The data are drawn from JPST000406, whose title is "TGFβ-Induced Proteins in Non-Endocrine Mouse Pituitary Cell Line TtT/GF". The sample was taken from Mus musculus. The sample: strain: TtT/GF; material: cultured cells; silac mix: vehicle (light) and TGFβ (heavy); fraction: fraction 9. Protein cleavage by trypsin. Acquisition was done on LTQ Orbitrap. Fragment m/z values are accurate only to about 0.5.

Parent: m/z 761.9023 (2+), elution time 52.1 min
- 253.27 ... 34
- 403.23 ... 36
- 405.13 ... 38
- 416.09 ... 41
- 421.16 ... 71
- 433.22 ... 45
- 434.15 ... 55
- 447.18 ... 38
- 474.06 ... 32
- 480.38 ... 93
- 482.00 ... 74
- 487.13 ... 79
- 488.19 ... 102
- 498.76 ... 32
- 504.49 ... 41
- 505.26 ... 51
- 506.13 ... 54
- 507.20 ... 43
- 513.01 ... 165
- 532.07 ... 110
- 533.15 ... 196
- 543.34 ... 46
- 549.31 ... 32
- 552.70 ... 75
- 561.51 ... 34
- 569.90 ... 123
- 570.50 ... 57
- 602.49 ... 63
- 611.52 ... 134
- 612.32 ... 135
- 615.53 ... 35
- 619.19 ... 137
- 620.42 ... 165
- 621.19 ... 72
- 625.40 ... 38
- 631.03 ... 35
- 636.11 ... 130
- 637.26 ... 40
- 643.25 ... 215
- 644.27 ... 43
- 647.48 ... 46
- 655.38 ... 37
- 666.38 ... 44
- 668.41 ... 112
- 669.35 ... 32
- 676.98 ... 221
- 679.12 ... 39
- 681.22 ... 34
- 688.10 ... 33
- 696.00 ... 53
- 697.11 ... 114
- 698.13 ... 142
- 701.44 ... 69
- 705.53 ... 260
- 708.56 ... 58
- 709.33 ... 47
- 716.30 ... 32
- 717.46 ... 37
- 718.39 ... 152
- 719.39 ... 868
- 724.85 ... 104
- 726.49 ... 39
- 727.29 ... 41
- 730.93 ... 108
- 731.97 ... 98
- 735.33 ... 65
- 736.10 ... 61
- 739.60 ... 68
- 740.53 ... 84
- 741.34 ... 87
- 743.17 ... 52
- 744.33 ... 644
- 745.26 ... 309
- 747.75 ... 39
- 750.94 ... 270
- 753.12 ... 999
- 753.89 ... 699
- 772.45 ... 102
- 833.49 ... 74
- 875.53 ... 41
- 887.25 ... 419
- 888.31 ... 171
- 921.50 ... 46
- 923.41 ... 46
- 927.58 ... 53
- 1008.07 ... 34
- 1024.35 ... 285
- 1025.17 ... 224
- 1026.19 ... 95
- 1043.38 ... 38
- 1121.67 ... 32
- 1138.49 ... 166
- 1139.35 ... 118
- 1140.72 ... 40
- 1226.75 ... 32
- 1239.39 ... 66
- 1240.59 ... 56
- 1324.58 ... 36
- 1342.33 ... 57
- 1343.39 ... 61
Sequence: IGITNHDEYSLVR(+6)
Posterior probability: 99%
Not ruled out: none close
Molecular formula: C60[13C]6H105N19O22
Monoisotopic mass: 1521.7883 Da
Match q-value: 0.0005
Species: Mus musculus
Observed mass: 1521.790 Da
Stretches of unproven order: S10-R13
Peak assignments:
  480.38 y4
  482.00 b5-NH3
  569.90 y9 2+
  619.19 b6-NH3
  620.42 y10 2+
  636.11 b6
  637.26 b6 iso1
  643.25 y5
  644.27 y5 iso1
  676.98 y11 2+
  705.53 y12 2+
  753.12 prec-H2O 2+
  772.45 y6
  887.25 y7
  888.31 y7 iso1
  1024.35 y8
  1025.17 y8 iso1
  1043.38 b9
  1138.49 y9
  1139.35 y9 iso1
  1239.39 y10
  1324.58 b12-H2O